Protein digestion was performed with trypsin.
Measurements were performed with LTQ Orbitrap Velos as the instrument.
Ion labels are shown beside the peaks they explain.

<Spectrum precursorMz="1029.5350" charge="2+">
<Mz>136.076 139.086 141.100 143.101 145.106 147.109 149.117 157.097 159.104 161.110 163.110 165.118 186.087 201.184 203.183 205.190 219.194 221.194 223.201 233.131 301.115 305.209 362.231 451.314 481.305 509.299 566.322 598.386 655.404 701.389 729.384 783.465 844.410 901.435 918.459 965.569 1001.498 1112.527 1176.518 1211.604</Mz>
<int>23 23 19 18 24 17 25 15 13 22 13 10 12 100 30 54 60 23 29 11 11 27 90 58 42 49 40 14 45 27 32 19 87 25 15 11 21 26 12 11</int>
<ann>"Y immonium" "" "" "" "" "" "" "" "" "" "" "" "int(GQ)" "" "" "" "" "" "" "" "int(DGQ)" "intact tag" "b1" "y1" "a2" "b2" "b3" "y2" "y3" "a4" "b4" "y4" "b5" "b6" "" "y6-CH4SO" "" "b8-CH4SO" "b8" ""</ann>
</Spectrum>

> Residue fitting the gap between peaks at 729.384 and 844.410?
A gap of 115.026 fits aspartate (D), residue mass 115.027.

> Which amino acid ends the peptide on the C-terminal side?
It is lysine (K).

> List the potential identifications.
- (itraq8)-GFGYDGQM(ox)VQGFK(itraq8) (high, 99%)

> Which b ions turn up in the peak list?
b1, b2, b3, b4, b5, b6 and b8.

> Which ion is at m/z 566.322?
What appears at m/z 566.322 is b3, namely the first 3 residues (GFG), charge 1+.